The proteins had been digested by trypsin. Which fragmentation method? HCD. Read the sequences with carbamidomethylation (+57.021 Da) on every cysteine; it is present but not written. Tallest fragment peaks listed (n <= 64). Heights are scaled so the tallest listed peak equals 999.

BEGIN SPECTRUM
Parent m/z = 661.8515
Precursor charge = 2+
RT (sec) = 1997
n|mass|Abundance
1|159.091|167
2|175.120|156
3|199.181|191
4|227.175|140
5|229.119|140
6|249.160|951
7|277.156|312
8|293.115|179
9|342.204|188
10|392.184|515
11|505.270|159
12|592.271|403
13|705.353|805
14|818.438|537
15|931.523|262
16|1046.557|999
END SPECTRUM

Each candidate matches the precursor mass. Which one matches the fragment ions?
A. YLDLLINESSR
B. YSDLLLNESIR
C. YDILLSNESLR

A, that is, YLDLLINESSR. Ion matches (b and y): 9 for A, 1 for B and 6 for C.

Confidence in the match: firm
What each peak is:
1046.557 → y9+
249.160 → a2+
705.353 → y6+
818.438 → y7+
392.184 → b3+
592.271 → y5+
277.156 → b2+
931.523 → y8+
199.181 → int. LL-CO
342.204 → int. LDL
505.270 → b4+
175.120 → y1+
227.175 → int. LL
229.119 → int. LD